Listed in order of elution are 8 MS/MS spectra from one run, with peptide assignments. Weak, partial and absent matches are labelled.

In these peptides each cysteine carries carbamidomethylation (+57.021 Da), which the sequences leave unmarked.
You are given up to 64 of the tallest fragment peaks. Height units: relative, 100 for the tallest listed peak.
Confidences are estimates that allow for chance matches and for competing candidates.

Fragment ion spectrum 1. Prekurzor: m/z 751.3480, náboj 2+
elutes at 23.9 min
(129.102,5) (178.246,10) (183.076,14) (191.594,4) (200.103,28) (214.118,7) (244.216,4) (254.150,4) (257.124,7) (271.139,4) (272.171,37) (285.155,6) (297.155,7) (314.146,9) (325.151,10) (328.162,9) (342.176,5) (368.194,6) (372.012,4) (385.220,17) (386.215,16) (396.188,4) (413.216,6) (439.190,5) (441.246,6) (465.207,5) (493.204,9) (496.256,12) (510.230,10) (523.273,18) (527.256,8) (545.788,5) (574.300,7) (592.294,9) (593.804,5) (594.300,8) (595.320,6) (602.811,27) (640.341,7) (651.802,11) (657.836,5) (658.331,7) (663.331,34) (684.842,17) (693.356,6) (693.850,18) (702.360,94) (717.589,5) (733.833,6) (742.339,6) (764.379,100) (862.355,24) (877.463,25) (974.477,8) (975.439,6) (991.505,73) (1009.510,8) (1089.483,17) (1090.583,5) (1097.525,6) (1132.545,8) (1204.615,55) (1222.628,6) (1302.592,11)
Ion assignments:
m/z 272.171: y2 +PR
m/z 386.215: y3 +N
m/z 523.273: y4 +H
m/z 862.355: y7 +TAS[+79.9663]
m/z 975.439: y8 +I
m/z 1089.483: y9 +N
m/z 1302.592: y12 +GGV
m/z 651.802: y12^2
m/z 200.103: b2 +AQ
m/z 257.124: b3 +G
m/z 314.146: b4 +G
m/z 413.216: b5 +V
m/z 527.256: b6 +N
m/z 640.341: b7 +I
m/z 592.294: y5-H3PO4
m/z 663.331: y6-H3PO4
m/z 764.379: y7-H3PO4
m/z 877.463: y8-H3PO4
m/z 991.505: y9-H3PO4
m/z 496.256: y9-H3PO4^2
m/z 1090.583: y10-H3PO4
m/z 545.788: y10-H3PO4^2
m/z 574.300: y11-H3PO4^2
m/z 1204.615: y12-H3PO4
m/z 602.811: y12-H3PO4^2
m/z 183.076: b2-NH3
m/z 396.188: b5-NH3
m/z 510.230: b6-NH3
m/z 1132.545: b12-H3PO4
m/z 385.220: a5
m/z 702.360: prec-H3PO4^2
m/z 742.339: prec-H2O^2
m/z 214.118: int VN
m/z 271.139: int GVN
m/z 328.162: int GGVN
m/z 342.176: int QGGV
Top candidate: AQGGVNITAS[+79.9663]HNPR
Assignment confidence: firm
Matched intensity: 79% | Cleavages seen: 9 of 13 | Order not shown by the fragments: A1-Q2, T8-S10, P13-R14

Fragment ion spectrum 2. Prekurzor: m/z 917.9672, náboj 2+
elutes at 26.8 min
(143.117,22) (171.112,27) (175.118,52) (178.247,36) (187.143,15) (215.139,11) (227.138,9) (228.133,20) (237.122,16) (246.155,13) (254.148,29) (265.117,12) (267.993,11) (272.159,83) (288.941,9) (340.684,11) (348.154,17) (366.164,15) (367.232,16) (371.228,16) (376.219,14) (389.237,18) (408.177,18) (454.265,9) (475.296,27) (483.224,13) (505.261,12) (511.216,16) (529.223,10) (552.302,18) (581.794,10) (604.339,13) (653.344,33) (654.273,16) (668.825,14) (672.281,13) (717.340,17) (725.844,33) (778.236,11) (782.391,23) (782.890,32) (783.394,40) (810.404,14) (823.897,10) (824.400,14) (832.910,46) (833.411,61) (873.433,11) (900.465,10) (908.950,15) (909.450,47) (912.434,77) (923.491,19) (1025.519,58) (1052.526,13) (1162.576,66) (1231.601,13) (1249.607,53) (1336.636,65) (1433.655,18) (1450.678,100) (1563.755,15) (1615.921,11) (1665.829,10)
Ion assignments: -
Top candidate: none found

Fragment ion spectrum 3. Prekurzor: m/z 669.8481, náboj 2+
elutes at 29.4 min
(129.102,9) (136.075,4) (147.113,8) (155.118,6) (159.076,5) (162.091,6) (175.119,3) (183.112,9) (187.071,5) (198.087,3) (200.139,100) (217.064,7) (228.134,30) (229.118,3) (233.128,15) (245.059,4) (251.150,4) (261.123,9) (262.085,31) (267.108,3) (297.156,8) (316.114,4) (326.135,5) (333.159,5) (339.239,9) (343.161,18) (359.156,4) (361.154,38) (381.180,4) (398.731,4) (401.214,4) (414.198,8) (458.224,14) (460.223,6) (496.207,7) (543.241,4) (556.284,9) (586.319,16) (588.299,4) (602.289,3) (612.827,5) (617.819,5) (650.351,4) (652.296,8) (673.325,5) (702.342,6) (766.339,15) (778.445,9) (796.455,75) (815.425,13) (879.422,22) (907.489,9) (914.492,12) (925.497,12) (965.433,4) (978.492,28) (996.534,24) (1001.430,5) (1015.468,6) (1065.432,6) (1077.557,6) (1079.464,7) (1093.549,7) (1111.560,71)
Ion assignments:
m/z 147.113: y1 +K
m/z 359.156: y3 +N[-17.0265]D
m/z 458.224: y4 +V
m/z 586.319: y5 +K
m/z 796.455: y7 +PI
m/z 398.731: y7^2
m/z 925.497: y8 +E
m/z 996.534: y9 +A
m/z 1111.560: y10 +D
m/z 556.284: y10^2
m/z 612.827: y11^2 +I
m/z 228.134: b2 +NI
m/z 343.161: b3 +D
m/z 414.198: b4 +A
m/z 543.241: b5 +E
m/z 1077.557: b10
m/z 129.102: y1-H2O
m/z 778.445: y7-H2O
m/z 907.489: y8-H2O
m/z 1093.549: y10-H2O
m/z 326.135: b3-NH3
m/z 200.139: a2
m/z 159.076: int DA-CO
m/z 187.071: int DA
m/z 229.118: int ID
m/z 316.114: int DAE
m/z 339.239: int PIK
m/z 650.351: int PIKVN[-17.0265]D
Top candidate: NIDAEPIKVN[-17.0265]DK
Assignment confidence: fair

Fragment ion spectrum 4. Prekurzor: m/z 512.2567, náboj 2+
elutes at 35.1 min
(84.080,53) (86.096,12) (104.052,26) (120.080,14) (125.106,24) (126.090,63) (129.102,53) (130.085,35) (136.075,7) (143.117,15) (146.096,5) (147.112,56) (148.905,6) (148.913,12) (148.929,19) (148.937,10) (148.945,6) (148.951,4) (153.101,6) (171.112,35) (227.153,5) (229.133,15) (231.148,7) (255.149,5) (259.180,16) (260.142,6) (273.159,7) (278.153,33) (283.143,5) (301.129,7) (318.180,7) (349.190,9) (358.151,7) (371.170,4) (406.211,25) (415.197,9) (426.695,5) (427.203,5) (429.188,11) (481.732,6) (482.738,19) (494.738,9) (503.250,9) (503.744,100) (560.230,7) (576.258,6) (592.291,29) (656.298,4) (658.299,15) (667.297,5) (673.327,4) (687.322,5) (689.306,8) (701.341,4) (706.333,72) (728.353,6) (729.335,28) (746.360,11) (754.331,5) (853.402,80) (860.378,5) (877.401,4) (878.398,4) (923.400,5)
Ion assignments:
m/z 147.112: y1 +K
m/z 278.153: y2 +M
m/z 349.190: y3 +A
m/z 406.211: y4 +G
m/z 592.291: y5 +W
m/z 706.333: y6 +N
m/z 853.402: y7 +F
m/z 427.203: y7^2
m/z 171.112: b1 +[+42.0106]-K
m/z 318.180: b2 +F
m/z 746.360: b6
m/z 877.401: b7 +M
m/z 129.102: y1-H2O
m/z 130.085: y1-NH3
m/z 260.142: y2-H2O
m/z 689.306: y6-NH3
m/z 415.197: b3-NH3
m/z 658.299: b5-NH3
m/z 728.353: b6-H2O
m/z 729.335: b6-NH3
m/z 860.378: b7-NH3
m/z 143.117: a1
m/z 503.250: prec-H2O^2
m/z 503.744: prec-NH3^2
m/z 301.129: int NW
m/z 358.151: int NWG
m/z 429.188: int NWGA
m/z 84.080: imm(K-NH3)
m/z 104.052: imm(M)
m/z 120.080: imm(F)
m/z 878.398: b7 13C
Top candidate: [+42.0106]-KFNWGAMK
Assignment confidence: good
Matched intensity: 71% | Cleavages seen: 7 of 7 | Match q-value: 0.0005 | Order not shown by the fragments: none

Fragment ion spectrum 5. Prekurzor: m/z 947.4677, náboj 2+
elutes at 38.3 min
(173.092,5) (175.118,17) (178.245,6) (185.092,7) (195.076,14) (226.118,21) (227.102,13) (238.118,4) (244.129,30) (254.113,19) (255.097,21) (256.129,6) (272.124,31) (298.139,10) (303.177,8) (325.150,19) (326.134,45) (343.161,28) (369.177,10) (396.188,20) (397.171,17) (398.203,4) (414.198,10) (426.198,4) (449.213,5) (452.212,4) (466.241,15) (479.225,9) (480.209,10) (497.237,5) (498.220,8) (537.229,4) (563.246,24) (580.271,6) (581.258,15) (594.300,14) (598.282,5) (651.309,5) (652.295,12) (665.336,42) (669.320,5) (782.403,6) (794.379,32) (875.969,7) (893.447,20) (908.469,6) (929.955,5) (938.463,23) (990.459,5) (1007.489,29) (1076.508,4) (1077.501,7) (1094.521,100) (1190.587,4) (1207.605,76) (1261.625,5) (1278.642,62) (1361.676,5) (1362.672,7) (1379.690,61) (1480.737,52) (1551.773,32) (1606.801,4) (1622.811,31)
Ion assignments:
m/z 175.118: y1 +R
m/z 303.177: y2 +Q
m/z 466.241: y3 +Y
m/z 594.300: y4 +Q
m/z 665.336: y5 +A
m/z 794.379: y6 +E
m/z 893.447: y7 +V
m/z 1007.489: y8 +N
m/z 1094.521: y9 +S
m/z 1207.605: y10 +L
m/z 1278.642: y11 +A
m/z 1379.690: y12 +T
m/z 1480.737: y13 +T
m/z 1551.773: y14 +A
m/z 1622.811: y15 +A
m/z 272.124: b2 +QE[+14.0157]
m/z 343.161: b3 +A
m/z 414.198: b4 +A
m/z 449.213: y3-NH3
m/z 990.459: y8-NH3
m/z 1076.508: y9-H2O
m/z 1077.501: y9-NH3
m/z 1190.587: y10-NH3
m/z 1261.625: y11-NH3
m/z 1361.676: y12-H2O
m/z 1362.672: y12-NH3
m/z 254.113: b2-H2O
m/z 255.097: b2-NH3
m/z 325.150: b3-H2O
m/z 326.134: b3-NH3
m/z 396.188: b4-H2O
m/z 397.171: b4-NH3
m/z 497.237: b5-H2O
m/z 498.220: b5-NH3
m/z 598.282: b6-H2O
m/z 669.320: b7-H2O
m/z 782.403: b8-H2O
m/z 244.129: a2
m/z 938.463: prec-H2O^2
m/z 173.092: int AT
Top candidate: QE[+14.0157]AATTALSNVEAQYQR
Assignment confidence: good
Matched intensity: 82% | Cleavages seen: 15 of 16 | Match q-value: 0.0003 | Order not shown by the fragments: Q1-E2

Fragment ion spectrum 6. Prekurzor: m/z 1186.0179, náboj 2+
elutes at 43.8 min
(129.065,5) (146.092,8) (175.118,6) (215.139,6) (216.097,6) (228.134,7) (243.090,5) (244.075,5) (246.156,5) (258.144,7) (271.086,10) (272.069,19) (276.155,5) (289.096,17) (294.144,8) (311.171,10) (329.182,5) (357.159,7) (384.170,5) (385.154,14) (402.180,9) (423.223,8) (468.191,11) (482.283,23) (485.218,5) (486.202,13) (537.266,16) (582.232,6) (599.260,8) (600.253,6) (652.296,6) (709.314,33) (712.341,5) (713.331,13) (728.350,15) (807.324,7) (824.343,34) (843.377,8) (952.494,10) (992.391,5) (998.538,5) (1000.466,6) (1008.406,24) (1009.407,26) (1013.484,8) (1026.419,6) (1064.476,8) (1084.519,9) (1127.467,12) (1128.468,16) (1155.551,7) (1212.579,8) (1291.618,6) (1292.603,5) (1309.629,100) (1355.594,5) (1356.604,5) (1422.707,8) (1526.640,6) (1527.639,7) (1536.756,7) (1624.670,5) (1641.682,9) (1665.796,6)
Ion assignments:
m/z 1128.468: y9
m/z 1355.594: y11 +NI
m/z 1527.639: y13 +GD
m/z 1641.682: y14 +N
m/z 289.096: b2 +QC
m/z 402.180: b3 +L
m/z 1009.407: y8-H2O
m/z 1624.670: y14-NH3
m/z 271.086: b2-H2O
m/z 272.069: b2-NH3
m/z 384.170: b3-H2O
m/z 385.154: b3-NH3
m/z 485.218: b4-H2O
m/z 486.202: b4-NH3
m/z 599.260: b5-H2O
m/z 600.253: b5-NH3
m/z 712.341: b6-H2O
m/z 713.331: b6-NH3
m/z 311.171: int LTN-H2O
m/z 329.182: int LTN
m/z 1356.604: y11 13C
Top candidate: QCLTNINGDNITW[+31.9898]NGDNFDK
Assignment confidence: speculative

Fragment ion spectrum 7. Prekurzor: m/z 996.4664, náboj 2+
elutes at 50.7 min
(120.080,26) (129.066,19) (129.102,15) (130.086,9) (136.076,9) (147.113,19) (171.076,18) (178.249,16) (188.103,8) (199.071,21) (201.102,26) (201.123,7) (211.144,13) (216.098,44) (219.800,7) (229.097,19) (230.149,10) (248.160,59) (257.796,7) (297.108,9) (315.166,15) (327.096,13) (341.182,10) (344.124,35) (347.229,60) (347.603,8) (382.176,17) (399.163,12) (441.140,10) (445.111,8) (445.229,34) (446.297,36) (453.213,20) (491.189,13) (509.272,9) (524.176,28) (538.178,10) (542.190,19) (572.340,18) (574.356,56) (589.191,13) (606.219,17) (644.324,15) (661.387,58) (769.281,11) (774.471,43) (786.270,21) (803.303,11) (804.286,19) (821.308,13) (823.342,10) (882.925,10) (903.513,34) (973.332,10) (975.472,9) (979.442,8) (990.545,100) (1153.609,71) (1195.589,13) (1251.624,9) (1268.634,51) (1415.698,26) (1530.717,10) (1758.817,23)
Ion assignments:
m/z 147.113: y1 +K
m/z 248.160: y2 +T
m/z 347.229: y3 +V
m/z 446.297: y4 +V
m/z 574.356: y6 +GA
m/z 661.387: y7 +S
m/z 774.471: y8 +L
m/z 903.513: y9 +E
m/z 990.545: y10 +S
m/z 1153.609: y11 +Y
m/z 1268.634: y12 +N[+0.9840]
m/z 129.102: y1-H2O
m/z 130.086: y1-NH3
m/z 230.149: y2-H2O
m/z 821.308: b7-H2O
m/z 129.066: int GA
m/z 201.123: int LS
m/z 216.098: int SGA
m/z 315.166: int SGAV
m/z 524.176: int NM[+15.9949]FD
m/z 120.080: imm(F)
m/z 136.076: imm(Y)
Top candidate: SNM[+15.9949]FDLN[+0.9840]YSELSGAVVTK
Assignment confidence: good
Matched intensity: 56% | Cleavages seen: 11 of 17 | Order not shown by the fragments: S1-L6, G13-A14

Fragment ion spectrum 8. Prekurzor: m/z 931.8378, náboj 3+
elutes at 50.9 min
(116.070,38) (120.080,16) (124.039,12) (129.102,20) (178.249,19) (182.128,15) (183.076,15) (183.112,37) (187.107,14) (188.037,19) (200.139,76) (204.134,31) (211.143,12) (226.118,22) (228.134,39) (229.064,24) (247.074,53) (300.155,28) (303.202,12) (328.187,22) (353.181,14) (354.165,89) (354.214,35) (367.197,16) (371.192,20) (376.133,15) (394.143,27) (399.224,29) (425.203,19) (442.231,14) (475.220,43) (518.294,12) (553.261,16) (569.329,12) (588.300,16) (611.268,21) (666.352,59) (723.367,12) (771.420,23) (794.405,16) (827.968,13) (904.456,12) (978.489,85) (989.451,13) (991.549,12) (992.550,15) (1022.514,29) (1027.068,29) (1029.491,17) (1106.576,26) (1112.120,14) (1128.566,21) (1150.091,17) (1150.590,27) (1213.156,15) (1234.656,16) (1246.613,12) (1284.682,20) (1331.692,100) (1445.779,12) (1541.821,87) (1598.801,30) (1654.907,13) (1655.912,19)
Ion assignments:
m/z 204.134: y2 +GK
m/z 303.202: y3 +V
m/z 518.294: y6 +SGA
m/z 978.489: y10
m/z 1106.576: y11 +K
m/z 1234.656: y12 +Q
m/z 1331.692: y13 +P
m/z 666.352: y13^2
m/z 1541.821: y15 +PL
m/z 771.420: y15^2
m/z 1654.907: y16 +L
m/z 827.968: y16^2
m/z 991.549: y19^2 +IDV
m/z 1027.068: y20^2 +A
m/z 1112.120: y22^2 +GI
m/z 228.134: b2 +QV
m/z 371.192: b3 +E[+14.0157]
m/z 442.231: b4 +A
m/z 129.102: y1-H2O
m/z 187.107: y2-NH3
m/z 353.181: b3-H2O
m/z 354.165: b3-NH3
m/z 425.203: b4-NH3
m/z 553.261: b5-H2O
m/z 611.268: b6-NH3
m/z 723.367: b7-H2O
m/z 794.405: b8-H2O
m/z 1022.514: b10-H2O
m/z 1445.779: b14-NH3
m/z 200.139: a2
m/z 211.143: int LP
m/z 226.118: int PQ
m/z 300.155: int EGI
m/z 328.187: int IDV
m/z 354.214: int PQK
m/z 399.224: int AIDV
m/z 120.080: imm(F)
m/z 1655.912: y16 13C
Top candidate: QVE[+14.0157]AEGIAIDVLPLPQKPTDFSGAVGK
Assignment confidence: good
Matched intensity: 67% | Cleavages seen: 15 of 26 | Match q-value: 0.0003 | Order not shown by the fragments: Q1-V2, G6-I7, I9-V11, P13-L14, P18-F21, S22-A24, G26-K27

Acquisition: The sample derives from Prevotella intermedia ATCC 25611 = DSM 20706. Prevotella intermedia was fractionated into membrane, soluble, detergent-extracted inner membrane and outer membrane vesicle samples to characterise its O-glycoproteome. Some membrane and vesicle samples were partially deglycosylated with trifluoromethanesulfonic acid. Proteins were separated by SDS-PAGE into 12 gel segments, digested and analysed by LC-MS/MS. Proteins were cut into peptides with trypsin. Source instrument: Orbitrap Fusion Lumos.